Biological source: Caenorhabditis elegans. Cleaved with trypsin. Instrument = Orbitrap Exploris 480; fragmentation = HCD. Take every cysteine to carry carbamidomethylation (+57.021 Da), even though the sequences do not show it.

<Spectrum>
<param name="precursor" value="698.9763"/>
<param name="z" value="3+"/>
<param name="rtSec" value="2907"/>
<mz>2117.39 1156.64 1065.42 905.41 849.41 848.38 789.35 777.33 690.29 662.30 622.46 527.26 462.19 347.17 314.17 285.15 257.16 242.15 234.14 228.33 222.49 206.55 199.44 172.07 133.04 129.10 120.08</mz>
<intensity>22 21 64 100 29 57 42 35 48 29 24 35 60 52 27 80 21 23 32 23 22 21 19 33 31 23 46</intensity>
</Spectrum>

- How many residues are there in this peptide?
  19 residues.

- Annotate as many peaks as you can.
  347.17 [y3], 462.19 [y4], 662.30 [y6], 777.33 [y7], 848.38 [y8], 905.41 [y9], 1065.42 [y10], 690.29 [b6], 789.35 [b7], 242.15 [internal LQ], 527.26 [internal PCAVV], 120.08 [imm. F], 133.04 [imm. C(cam)]

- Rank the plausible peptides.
  FDPCAVVLQCGADSLN[+0.9840]GDR, 99%

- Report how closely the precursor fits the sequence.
  The calculated m/z equals 698.9788; accordingly, the error equals -3.6 ppm.

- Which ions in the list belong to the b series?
  b6 and b7.

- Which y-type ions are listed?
  y3, y4, y6, y7, y8, y9 and y10.